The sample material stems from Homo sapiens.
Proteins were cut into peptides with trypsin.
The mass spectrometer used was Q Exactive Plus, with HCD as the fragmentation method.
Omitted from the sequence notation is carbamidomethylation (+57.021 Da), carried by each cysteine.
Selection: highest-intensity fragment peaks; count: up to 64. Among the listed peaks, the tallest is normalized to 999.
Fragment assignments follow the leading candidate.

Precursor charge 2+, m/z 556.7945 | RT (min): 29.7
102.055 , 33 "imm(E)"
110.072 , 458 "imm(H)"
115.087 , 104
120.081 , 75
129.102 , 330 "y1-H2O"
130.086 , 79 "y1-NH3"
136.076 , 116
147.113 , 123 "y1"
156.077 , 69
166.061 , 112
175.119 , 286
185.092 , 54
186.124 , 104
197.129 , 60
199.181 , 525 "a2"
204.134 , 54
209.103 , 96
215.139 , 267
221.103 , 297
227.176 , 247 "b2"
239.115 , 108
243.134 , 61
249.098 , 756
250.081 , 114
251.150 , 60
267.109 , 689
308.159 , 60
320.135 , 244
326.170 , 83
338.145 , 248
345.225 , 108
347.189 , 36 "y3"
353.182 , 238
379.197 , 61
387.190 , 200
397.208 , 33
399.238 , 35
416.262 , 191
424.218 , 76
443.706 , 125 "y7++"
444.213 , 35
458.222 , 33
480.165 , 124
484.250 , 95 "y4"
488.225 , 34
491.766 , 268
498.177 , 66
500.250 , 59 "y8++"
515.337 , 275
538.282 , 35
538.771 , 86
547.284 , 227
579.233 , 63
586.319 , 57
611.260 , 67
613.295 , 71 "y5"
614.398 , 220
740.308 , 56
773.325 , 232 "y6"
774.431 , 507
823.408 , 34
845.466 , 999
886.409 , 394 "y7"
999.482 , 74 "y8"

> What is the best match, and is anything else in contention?
LLLCEHAEK
ID confidence: 98%
Likely co-fragmented peptide: EHACVVAGLR/2 at m/z 556.29, with y1 175.119, b2 267.109, b3 338.145, y3 345.225, y4 416.262, b4 498.177, y6 614.398, y7 774.431, y8 845.466